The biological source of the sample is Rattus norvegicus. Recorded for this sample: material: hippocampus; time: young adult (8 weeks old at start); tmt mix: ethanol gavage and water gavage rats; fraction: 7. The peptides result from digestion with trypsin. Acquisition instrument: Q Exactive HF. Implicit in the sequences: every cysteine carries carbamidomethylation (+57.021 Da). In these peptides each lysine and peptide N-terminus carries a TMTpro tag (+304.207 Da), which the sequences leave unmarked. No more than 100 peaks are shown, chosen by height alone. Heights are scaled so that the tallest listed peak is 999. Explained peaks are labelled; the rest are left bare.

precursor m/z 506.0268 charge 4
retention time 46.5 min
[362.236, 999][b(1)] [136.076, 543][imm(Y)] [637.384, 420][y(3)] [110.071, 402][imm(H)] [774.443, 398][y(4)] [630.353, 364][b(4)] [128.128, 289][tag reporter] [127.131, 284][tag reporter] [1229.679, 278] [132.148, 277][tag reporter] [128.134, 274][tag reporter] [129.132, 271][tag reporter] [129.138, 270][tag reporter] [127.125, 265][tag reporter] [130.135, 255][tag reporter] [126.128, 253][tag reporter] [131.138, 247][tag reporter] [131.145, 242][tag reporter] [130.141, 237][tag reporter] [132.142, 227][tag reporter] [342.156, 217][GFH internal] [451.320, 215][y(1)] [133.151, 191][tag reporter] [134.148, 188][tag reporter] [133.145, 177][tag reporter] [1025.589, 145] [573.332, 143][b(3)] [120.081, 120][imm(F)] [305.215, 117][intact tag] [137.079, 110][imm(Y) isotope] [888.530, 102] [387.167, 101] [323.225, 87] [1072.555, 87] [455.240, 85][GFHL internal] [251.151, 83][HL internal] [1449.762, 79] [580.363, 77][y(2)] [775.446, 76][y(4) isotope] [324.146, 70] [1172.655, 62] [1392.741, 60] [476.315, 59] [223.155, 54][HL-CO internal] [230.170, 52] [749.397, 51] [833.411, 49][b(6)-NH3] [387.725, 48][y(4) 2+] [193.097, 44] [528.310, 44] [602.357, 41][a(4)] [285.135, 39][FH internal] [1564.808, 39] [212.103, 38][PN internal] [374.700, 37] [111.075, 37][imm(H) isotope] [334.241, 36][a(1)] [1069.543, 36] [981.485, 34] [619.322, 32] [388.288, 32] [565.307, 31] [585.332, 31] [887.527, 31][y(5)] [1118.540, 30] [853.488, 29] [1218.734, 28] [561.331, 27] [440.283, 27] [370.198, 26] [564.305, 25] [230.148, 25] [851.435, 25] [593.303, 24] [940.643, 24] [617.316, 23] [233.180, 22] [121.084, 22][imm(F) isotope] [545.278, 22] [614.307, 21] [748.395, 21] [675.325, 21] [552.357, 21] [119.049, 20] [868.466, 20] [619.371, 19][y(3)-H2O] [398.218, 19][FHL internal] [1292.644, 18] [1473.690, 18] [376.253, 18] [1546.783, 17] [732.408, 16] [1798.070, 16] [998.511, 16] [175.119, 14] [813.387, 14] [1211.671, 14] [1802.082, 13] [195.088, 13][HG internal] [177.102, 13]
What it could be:
1. GPNGYGFHLHGEK	very strong
Modifications: only the fixed ones
Molecular formula: C80[13C]14H139N21[15N]4O24
Theoretical neutral mass: 2020.0776 Da
Share of listed intensity explained: 79%
Protein's organism: Rattus norvegicus
Observed mass: 2020.078 Da
Order not fixed by the main ion series: P2-N3, Y5-H8